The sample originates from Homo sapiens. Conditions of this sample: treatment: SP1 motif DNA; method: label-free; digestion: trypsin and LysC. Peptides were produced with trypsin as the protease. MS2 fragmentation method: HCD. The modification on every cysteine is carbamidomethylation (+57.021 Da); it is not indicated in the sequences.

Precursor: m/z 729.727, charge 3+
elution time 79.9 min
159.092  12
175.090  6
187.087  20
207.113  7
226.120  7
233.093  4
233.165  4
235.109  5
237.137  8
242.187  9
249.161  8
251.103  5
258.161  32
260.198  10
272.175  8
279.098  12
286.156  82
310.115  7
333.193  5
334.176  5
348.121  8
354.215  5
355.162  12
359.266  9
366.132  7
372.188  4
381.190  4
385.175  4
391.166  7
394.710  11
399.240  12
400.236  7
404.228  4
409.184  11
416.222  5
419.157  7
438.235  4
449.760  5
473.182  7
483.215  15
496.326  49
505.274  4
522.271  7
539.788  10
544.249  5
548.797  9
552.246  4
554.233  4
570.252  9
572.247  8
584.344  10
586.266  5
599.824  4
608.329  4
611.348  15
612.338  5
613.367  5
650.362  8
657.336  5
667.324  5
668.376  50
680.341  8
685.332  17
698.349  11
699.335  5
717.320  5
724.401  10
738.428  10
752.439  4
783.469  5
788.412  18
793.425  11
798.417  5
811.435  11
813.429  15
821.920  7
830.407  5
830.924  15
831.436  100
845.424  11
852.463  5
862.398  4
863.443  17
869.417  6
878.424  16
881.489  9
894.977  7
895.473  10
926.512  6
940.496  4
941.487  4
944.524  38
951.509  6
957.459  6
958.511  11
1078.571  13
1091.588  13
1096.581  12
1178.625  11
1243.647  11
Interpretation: VWIKPGAEQSFLYGN(deam)HVLK (confidence 0.99)
Measured neutral mass: 2186.159 Da
Annotated peaks: 159.092 [W immonium], 207.113 [int(SF-CO)], 226.120 [int(PGA)], 235.109 [int(SF)], 237.137 [int(HV)], 242.187 [y(2)-H2O], 258.161 [a(2)], 260.198 [y(2)], 286.156 [b(2)], 310.115 [int(GN(deam)H)], 334.176 [int(LYG)], 354.215 [int(KPGA)], 355.162 [int(PGAE)], 359.266 [y(3)], 399.240 [b(3)], 409.184 [int(GN(deam)HV)], 416.222 [y(7)²⁺], 473.182 [int(YGN(deam)H)], 496.326 [y(4)], 505.274 [b(9)²⁺], 539.788 [b(10)-H2O²⁺], 548.797 [b(10)²⁺], 570.252 [int(PGAEQS)], 611.348 [y(5)], 668.376 [y(6)], 752.439 [b(7)], 821.920 [y(15)-H2O²⁺], 830.924 [y(15)²⁺], 831.436 [y(7)], 881.489 [b(8)], 894.977 [y(16)²⁺], 895.473 [y(16)²⁺+i], 944.524 [y(8)], 951.509 [y(17)²⁺], 1078.571 [b(10)-H2O], 1091.588 [y(9)], 1096.581 [b(10)], 1178.625 [y(10)], 1243.647 [b(11)]